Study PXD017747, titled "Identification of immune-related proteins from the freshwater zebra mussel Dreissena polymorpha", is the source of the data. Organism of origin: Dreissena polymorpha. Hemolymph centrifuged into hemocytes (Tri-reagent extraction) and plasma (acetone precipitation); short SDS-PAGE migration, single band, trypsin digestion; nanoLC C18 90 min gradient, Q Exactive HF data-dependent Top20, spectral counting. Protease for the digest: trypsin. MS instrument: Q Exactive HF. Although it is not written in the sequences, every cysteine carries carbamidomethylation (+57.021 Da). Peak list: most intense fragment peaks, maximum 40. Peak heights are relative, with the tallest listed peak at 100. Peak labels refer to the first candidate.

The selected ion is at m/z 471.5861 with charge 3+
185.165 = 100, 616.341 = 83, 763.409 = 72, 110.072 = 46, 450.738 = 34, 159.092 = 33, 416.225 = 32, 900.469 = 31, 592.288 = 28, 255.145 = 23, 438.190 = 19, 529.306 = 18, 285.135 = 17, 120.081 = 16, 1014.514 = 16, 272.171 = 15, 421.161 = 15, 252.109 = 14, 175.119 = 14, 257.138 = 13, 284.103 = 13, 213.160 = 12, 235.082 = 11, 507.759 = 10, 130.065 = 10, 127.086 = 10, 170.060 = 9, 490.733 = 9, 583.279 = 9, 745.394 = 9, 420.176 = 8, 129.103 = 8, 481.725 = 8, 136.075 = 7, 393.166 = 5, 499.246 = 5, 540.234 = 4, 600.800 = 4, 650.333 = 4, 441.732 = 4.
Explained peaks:
| m/z | ion |
|---|---|
| 110.07 | imm. H |
| 120.08 | imm. F |
| 159.09 | imm. W |
| 175.12 | y(1) |
| 185.17 | a(2) |
| 213.16 | b(2) |
| 252.11 | internal NH |
| 255.15 | y(2)-NH3 |
| 257.14 | internal HF-CO |
| 272.17 | y(2) |
| 285.14 | internal HF |
| 416.23 | y(4) |
| 438.19 | internal WNH |
| 441.73 | y(8)-H2O 2+ |
| 450.74 | y(8) 2+ |
| 499.25 | y(9)-NH3 2+ |
| 507.76 | y(9) 2+ |
| 529.31 | y(5) |
| 592.29 | y(10)-NH3 2+ |
| 600.80 | y(10) 2+ |
| 616.34 | y(6) |
| 745.39 | y(7)-H2O |
| 763.41 | y(7) |
| 900.47 | y(8) |
| 1014.51 | y(9) |
Peptide matches: {"LVWNHFSLGSPR": "99%"}
Modified residues: none | Calculated monoisotopic mass: 1411.7361 Da | Bonds covered: 9 of 11 | From protein: Fibrinogen C-terminal domain-containing protein (DPMN_129873, A0A9D4H9W5) | Stretches of unproven order: L1-V2, G9-S10